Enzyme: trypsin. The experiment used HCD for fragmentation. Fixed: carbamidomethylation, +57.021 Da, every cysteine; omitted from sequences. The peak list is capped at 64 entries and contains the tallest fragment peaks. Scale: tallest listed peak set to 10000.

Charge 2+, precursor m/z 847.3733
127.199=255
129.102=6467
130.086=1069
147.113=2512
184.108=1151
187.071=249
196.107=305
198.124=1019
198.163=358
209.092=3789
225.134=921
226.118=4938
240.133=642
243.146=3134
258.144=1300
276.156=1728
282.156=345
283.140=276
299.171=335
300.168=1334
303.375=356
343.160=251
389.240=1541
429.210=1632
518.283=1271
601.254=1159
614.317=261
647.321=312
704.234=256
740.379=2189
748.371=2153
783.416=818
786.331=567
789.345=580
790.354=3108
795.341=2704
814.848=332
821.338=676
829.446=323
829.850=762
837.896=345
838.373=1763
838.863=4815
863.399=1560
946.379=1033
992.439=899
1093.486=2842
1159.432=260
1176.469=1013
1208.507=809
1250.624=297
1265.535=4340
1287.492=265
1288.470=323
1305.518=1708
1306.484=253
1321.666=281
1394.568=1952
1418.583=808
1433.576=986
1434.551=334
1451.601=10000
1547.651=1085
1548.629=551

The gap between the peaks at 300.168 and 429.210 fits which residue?
The step is 129.042; glutamate (E) has residue mass 129.043 and matches it.

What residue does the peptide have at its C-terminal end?
Lysine, i.e. K.

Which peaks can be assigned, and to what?
129.102 = y1-H2O; 130.086 = y1-NH3; 147.113 = y1; 187.071 = internal GE; 225.134 = b2-H2O; 226.118 = b2-NH3; 243.146 = b2; 258.144 = y2-H2O; 276.156 = y2; 282.156 = b3-H2O; 283.140 = b3-NH3; 300.168 = b3; 389.240 = y3; 429.210 = b4; 518.283 = y4; 601.254 = b6; 647.321 = y5; 748.371 = y6; 790.354 = y14²⁺; 838.373 = precursor-H2O²⁺; 838.863 = precursor-NH3²⁺; 863.399 = y7; 946.379 = b9; 992.439 = y8; 1093.486 = y9; 1159.432 = b11-NH3; 1176.469 = b11; 1208.507 = y10; 1265.535 = y11; 1287.492 = b12-H2O; 1288.470 = b12-NH3; 1305.518 = b12; 1394.568 = y12; 1418.583 = b13; 1433.576 = y13-H2O; 1451.601 = y13; 1547.651 = b14

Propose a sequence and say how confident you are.
NKGEGDTEDTEELEK
Posterior probability: 99%
Could also be: none in contention

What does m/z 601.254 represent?
m/z: 601.254 | Ion: b6 | Description: the first 6 residues (NKGEGD), charge 1+

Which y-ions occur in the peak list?
y1, y2, y3, y4, y5, y6, y7, y8, y9, y10, y11, y12, y13 and y14.

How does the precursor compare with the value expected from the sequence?
-0.3 ppm, based on a calculated m/z of 847.3736.

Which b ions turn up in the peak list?
b2, b3, b4, b6, b9, b11, b12, b13 and b14.